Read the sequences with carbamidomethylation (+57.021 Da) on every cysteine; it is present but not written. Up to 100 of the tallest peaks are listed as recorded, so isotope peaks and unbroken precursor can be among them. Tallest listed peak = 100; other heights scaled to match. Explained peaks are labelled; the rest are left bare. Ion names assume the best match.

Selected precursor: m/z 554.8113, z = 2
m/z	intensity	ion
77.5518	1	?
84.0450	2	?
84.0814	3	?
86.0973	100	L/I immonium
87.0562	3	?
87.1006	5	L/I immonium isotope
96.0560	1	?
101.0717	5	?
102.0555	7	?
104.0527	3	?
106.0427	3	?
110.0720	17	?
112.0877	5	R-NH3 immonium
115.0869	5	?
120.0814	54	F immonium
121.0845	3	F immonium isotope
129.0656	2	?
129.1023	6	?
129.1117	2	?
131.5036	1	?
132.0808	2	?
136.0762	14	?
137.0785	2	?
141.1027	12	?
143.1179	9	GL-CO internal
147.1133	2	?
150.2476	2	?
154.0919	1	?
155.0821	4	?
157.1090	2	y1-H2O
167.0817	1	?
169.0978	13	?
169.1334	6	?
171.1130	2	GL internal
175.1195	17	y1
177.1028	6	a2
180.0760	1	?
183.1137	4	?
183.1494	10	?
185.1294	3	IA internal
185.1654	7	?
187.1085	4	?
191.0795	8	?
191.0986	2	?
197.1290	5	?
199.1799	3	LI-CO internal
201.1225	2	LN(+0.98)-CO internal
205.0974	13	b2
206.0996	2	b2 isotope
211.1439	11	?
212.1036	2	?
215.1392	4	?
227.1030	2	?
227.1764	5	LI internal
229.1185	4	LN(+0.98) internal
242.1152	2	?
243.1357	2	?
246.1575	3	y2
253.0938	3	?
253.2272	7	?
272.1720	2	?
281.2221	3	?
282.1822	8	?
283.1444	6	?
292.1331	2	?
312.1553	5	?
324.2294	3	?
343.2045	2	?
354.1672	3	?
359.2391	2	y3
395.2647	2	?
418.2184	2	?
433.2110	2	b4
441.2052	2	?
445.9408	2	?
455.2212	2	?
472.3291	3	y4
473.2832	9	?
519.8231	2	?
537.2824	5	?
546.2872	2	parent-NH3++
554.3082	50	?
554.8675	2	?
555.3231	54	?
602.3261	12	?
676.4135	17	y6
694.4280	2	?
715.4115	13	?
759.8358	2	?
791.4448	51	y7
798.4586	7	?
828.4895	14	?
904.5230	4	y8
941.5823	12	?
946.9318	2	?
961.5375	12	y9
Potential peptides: {"FGLN(+0.98)GFLIAR": "almost certain"}
Calculated mass: 1107.6077 Da
Precursor mass error: +0.3 ppm
Share of listed intensity explained: 44%
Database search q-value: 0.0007
Observed mass: 1107.608 Da
Residues whose order the peaks leave open: G5-F6

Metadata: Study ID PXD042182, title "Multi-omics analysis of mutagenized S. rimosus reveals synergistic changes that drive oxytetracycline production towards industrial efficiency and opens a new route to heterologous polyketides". The analysed material came from Streptomyces rimosus subsp. rimosus. Conditions of this sample: material: cells. Peptides were generated by digestion with trypsin. Source instrument: Q Exactive HF. These are deconvoluted peaks, so an ion of higher charge, the precursor included, can appear at its 1+ m/z.